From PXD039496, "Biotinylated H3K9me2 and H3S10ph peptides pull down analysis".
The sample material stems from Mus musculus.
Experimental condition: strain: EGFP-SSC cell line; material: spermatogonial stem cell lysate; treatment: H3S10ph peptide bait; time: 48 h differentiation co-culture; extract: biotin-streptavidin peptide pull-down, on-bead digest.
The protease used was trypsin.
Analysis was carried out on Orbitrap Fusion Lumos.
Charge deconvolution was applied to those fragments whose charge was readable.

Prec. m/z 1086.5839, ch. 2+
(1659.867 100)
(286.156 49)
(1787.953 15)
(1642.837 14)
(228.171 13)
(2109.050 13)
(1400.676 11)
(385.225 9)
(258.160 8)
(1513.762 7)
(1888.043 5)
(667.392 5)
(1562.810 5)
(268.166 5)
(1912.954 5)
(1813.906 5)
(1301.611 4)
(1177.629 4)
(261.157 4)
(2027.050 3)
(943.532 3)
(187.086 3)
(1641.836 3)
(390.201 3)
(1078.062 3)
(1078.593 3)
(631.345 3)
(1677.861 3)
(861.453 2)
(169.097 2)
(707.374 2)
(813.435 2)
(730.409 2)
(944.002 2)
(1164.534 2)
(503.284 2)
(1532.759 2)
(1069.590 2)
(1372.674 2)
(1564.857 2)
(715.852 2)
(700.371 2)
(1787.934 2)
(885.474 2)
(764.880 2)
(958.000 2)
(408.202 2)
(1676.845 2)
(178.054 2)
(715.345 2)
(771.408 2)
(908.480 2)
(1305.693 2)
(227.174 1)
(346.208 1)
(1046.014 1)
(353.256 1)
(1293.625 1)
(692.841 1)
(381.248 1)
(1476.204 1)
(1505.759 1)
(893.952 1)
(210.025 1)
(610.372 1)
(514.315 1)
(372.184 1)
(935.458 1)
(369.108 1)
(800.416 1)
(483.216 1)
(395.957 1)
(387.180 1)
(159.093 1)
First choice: VWVKPGAEQSFLYGNHVLK
Reliability: very high
Formula: C103H154N26O26
Calculated mass: 2171.1528 Da
Protein: 60S ribosome subunit biogenesis protein NIP7 homolog (Nip7, Q9CXK8)
Protein's organism: Mus musculus
Labelled peaks: 1659.867 = y15, 286.156 = b2, 1787.953 = y16, 1642.837 = y15-NH3, 228.171 = internal-VK, 385.225 = b3, 258.160 = a2, 667.392 = b6, 1562.810 = b14, 1912.954 = b17, 1813.906 = b16, 1177.629 = y10, 943.532 = y8, 1641.836 = y15-H2O, 1078.062 = precursor-NH3 2+, 1677.861 = b15 isotope, 813.435 = y7-NH3, 944.002 = y17 2+, 885.474 = y16-H2O 2+, 408.202 = internal-GNHV, 1676.845 = b15, 1305.693 = y11, 1505.759 = b13, 610.372 = b5, 159.093 = immonium W